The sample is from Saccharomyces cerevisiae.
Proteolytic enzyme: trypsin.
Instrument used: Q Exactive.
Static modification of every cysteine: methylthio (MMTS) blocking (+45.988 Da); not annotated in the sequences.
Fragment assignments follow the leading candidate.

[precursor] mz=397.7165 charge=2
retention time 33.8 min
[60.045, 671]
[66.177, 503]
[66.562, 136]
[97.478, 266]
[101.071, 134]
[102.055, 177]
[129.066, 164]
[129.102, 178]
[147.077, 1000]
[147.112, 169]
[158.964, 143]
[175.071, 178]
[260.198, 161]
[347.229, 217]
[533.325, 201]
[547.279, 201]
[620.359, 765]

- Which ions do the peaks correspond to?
  a1 = 60.045 | y1-H2O = 129.102 | a2 = 147.077 | y1 = 147.112 | b2 = 175.071 | y2 = 260.198 | y3 = 347.229 | y5 = 533.325 | y6 = 620.359

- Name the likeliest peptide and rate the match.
  SSSSVSLK, firm, 99%

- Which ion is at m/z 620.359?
  m/z 620.359 is labelled y6, which refers to the last 6 residues (SSVSLK), charge 1+.